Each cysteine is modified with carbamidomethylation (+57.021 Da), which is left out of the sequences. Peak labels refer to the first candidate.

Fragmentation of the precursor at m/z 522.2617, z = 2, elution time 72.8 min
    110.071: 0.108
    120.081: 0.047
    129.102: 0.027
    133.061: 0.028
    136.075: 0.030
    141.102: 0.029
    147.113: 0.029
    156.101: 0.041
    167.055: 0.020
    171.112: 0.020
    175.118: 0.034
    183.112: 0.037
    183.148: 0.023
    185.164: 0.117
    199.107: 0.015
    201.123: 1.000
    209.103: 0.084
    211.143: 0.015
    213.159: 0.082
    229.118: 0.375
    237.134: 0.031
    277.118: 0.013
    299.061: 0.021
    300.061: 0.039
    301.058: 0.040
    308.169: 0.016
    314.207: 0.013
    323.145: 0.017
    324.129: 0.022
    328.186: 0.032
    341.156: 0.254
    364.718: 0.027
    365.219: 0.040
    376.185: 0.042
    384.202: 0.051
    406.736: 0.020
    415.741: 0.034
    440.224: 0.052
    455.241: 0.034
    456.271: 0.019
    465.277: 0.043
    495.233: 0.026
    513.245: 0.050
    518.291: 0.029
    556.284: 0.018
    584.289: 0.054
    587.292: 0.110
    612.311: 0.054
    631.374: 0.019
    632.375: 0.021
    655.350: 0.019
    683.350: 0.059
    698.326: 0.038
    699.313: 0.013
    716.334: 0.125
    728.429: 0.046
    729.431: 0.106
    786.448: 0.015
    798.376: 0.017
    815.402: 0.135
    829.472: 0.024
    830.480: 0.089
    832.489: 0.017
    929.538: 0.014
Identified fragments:
y1: 133.06
y3: 341.16
y4: 440.22
y5: 587.29
y6: 716.33
y7: 815.40
b2: 229.12
b3: 328.19
y3-H2O: 323.15
y3-NH3: 324.13
y6-H2O: 698.33
y6-NH3: 699.31
y7-NH3: 798.38
a2: 201.12
int IV-CO: 185.16
int HA: 209.10
int IV: 213.16
int VH: 237.13
int EF: 277.12
int VHA: 308.17
int VEF: 376.19
int FVH: 384.20
int FVHA: 455.24
int EFVH: 513.25
imm. H: 110.07
imm. F: 120.08
Candidates:
1) DIVEFVHAN [99%]
Modified residues: none; Chemical formula: C47H70N12O15; Calculated mass: 1042.5084 Da; Precursor mass error: +0.5 ppm; Intensity explained: 70%; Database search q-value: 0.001; Measured neutral mass: 1042.509 Da; Stretches of unproven order: D1-I2, H7-A8

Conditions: organism=Marchantia polymorpha. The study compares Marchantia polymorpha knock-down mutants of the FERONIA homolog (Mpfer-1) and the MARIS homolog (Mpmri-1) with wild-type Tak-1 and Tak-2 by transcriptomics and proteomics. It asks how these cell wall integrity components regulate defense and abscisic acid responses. Conditions of this sample: run type: fraction series; material: thallus with rhizoids; pooled conditions: Tak-1, Tak-2, Mpfer-1, Mpmri-1; extract: strong cation exchange fractionation; fraction: SCX fraction 6. Proteins were proteolysed with trypsin. Instrument: Q Exactive Plus (fragmentation by HCD).